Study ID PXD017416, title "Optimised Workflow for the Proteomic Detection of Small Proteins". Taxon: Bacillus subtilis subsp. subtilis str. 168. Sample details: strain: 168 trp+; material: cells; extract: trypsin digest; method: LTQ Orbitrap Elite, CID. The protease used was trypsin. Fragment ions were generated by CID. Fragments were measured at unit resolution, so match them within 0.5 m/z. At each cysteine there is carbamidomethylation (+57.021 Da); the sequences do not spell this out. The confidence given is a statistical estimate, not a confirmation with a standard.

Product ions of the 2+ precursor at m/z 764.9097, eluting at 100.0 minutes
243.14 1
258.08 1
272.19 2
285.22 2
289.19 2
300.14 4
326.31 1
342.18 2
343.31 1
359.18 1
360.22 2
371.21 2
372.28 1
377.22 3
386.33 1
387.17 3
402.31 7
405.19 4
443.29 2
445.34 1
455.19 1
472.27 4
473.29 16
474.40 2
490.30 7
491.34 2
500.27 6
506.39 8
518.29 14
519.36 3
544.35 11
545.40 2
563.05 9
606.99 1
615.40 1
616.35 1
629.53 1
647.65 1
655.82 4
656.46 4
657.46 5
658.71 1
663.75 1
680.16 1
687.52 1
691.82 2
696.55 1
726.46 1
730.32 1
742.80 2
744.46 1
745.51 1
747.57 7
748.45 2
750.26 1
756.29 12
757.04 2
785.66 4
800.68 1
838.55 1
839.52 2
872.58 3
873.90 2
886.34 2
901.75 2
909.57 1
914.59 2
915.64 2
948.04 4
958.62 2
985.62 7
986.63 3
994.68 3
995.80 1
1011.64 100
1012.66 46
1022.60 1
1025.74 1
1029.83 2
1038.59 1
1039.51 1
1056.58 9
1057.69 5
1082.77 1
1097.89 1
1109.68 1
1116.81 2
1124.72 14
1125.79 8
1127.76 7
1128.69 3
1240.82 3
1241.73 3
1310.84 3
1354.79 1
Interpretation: FAGELPEQLAALNR (99%)
PTMs: none
Chemical formula: C68H109N19O21
Monoisotopic mass: 1527.8045 Da
Precursor error: +0.2 ppm
Bond coverage: 9 of 13
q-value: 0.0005
Protein match: Alpha-galactosidase (melA, O34645)
Location: 360-373
Neutral mass: 1527.805 Da
Termini: one end was not made by the enzyme
Stretches of unproven order: F1-A2, G3-E4, P6-E7, N13-R14
Ion assignments: [(1011.64, "y9"), (1012.66, "y9 isotope"), (473.29, "y4"), (518.29, "b5"), (1124.72, "y10"), (756.29, "precursor-H2O²⁺"), (544.35, "y5"), (563.05, "y10²⁺"), (1056.58, "b10"), (1125.79, "y10 isotope"), (506.39, "y9²⁺"), (1127.76, "b11"), (490.30, "a5"), (985.62, "b9"), (402.31, "y3"), (500.27, "b5-H2O"), (657.46, "y6"), (1057.69, "b10 isotope"), (405.19, "b4"), (785.66, "y7"), (655.82, "y12²⁺"), (1240.82, "b12"), (872.58, "b8"), (1241.73, "b12 isotope"), (994.68, "y9-NH3"), (1310.84, "y12"), (986.63, "b9 isotope"), (1128.69, "b11 isotope"), (387.17, "b4-H2O"), (519.36, "b5 isotope"), (377.22, "a4"), (474.40, "y4 isotope"), (545.40, "y5 isotope"), (995.80, "y9-NH3 isotope")]